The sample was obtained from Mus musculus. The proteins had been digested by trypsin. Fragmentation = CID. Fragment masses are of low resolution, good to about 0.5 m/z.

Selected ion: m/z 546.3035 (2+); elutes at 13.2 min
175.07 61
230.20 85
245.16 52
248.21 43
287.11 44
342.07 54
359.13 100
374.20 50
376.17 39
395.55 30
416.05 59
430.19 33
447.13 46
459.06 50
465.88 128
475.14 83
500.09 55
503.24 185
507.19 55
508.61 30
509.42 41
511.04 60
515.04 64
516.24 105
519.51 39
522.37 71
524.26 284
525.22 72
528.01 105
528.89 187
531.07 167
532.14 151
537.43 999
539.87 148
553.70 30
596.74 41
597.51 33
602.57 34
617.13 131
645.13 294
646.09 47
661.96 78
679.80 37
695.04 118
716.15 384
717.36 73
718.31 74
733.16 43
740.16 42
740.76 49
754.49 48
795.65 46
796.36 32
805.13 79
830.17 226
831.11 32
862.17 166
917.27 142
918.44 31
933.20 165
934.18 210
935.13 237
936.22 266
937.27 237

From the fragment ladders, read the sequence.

Precursor: m/z 546.3035; charge: 2+; neutral mass: 1090.592 Da.

Series: y; read from: C-terminus; start: water plus a proton (19.018):
y1 175.07: +156.05 = R
y3 376.17: +201.10 = a gap that fits N + S (order open)
y? 617.13: +240.96 = a gap that fits L/I + Q (order open)
y? 718.31: +101.18 = T
y? 805.13: +86.82 = S
From the final y ion to the whole peptide (MH+): 286.47 = G with the terminal +229.16

b series | from N-terminus | start H+ (1.007):
b1 287.11: +286.10 = G with the terminal +229.16
b2 374.20: +87.09 = S
b3 475.14: +100.94 = T
b5 645.13: +169.99 = a gap that fits A + V, or G + L/I (order open)
b6 716.15: +71.02 = A
b7 830.17: +114.02 = N
b8 917.27: +87.10 = S
Delta mass, final b ion to full peptide (MH+ minus water): 156.32 = R

These singly charged ions give only part of the sequence: [+229.1629]-GST[169.99 Da]ANSR.

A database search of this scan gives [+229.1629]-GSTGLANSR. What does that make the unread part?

Gap 169.99 -> GL (170.106)
Peptide mass: 1090.593 Da (calculated).

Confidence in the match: 0.99
Fragment matches: y(1) = 175.07, y(3) = 376.17, y(6) = 617.13, y(7) = 718.31, y(8) = 805.13, b(1) = 287.11, b(2) = 374.20, b(3) = 475.14, b(5) = 645.13, b(6) = 716.15, b(7) = 830.17, b(8) = 917.27, p-H2O 2+ = 537.43, b(5) isotope = 646.09, b(7) isotope = 831.11, b(8) isotope = 918.44